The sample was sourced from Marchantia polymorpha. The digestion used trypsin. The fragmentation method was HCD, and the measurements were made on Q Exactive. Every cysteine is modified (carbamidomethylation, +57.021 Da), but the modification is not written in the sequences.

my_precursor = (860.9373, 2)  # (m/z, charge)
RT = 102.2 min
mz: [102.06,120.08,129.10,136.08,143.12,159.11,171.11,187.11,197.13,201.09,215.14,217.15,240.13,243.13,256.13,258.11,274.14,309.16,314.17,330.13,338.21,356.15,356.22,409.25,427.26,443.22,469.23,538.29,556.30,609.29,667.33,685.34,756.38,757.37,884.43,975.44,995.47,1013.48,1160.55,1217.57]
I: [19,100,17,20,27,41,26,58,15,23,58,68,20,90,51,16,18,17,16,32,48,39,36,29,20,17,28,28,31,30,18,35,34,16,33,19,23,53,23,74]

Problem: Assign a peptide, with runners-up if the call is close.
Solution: ELLAEEAQEFGLSSVV
P(correct): 0.99

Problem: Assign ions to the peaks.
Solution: 102.06 [a1]; 120.08 [imm F]; 143.12 [internal GL-CO]; 159.11 [internal SV-CO]; 171.11 [internal GL]; 187.11 [internal SV]; 201.09 [internal AE]; 215.14 [a2]; 217.15 [y2]; 243.13 [b2]; 256.13 [internal SSV-H2O]; 258.11 [internal QE]; 274.14 [internal SSV]; 314.17 [internal LAE]; 330.13 [internal AEE]; 338.21 [b3-H2O]; 356.22 [b3]; 409.25 [b4-H2O]; 427.26 [b4]; 443.22 [internal LAEE]; 538.29 [b5-H2O]; 556.30 [b5]; 667.33 [b6-H2O]; 685.34 [b6]; 756.38 [b7]; 884.43 [b8]; 995.47 [b9-H2O]; 1013.48 [b9]; 1160.55 [b10]; 1217.57 [b11]

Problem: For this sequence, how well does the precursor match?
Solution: Using the theoretical m/z of 860.9356, one obtains an error of +1.9 ppm.

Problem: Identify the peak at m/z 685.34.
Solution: Assignment for m/z 685.34: b6, i.e. the first 6 residues (ELLAEE), charge 1+.

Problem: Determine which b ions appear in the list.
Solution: b2, b3, b4, b5, b6, b7, b8, b9, b10 and b11.